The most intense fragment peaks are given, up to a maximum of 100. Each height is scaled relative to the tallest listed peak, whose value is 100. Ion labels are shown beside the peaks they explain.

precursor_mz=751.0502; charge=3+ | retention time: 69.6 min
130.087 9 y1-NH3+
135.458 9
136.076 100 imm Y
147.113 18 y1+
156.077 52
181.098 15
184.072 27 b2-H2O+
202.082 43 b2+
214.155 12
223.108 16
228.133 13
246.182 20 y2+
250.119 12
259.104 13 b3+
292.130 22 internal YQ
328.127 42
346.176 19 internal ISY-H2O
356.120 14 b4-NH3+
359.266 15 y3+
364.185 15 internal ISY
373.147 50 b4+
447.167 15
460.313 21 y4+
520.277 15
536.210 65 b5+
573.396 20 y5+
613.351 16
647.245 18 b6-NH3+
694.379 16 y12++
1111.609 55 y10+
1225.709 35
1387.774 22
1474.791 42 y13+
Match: [Carbamidomethyl]-SGGNYQISYLENSAHLTIVK
Estimated confidence: 75%
Close rivals: n/a
Neutral mass: 2250.129 Da

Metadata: This sample is of Mus musculus origin. The study examines homozygous knock-in mice carrying the myofibrillar myopathy-associated filamin C p.W2711X truncation to uncover mechanisms of sarcomeric lesion formation. Type I and type II fibers were laser-microdissected from soleus muscle of homozygous and wild-type mice and compared by label-free spectral-counting proteomics. The proteins had been digested by trypsin. Acquisition instrument: Q Exactive.